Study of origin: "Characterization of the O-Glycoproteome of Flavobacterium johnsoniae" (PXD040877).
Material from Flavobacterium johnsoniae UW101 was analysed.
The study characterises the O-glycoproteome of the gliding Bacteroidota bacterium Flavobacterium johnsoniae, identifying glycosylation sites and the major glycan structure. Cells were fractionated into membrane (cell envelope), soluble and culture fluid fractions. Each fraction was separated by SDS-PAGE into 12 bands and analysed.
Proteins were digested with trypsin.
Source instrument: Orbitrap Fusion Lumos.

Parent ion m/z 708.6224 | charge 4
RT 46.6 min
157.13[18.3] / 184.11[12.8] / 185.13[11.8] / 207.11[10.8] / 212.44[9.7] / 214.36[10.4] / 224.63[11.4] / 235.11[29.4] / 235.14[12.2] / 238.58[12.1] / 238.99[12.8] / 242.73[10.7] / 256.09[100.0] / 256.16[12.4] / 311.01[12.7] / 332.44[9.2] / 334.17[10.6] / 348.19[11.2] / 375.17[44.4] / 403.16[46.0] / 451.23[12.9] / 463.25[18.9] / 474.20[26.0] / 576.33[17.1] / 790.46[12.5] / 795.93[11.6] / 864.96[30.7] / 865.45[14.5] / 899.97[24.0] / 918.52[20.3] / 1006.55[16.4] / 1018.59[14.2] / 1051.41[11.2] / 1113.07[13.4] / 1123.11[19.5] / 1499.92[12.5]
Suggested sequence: [Delta:H(2)C(2)]-GGDFAIAYVIAHEIGHHVQTLLGTSAK
Reliability: weak
Next best: none
Explained peaks: int(AI-CO) at 157.13, int(AI) at 185.13, int(AY-CO) at 207.11, int(AY) at 235.11, b3 at 256.09, int(AIA) at 256.16, int(AYV) at 334.17, int(IAY) at 348.19, a4 at 375.17, b4 at 403.16, y5 at 463.25, b5 at 474.20, y6 at 576.33, y8 at 790.46, y15^2 at 795.93, y17^2 at 899.97, y9 at 918.52, y21^2 at 1123.11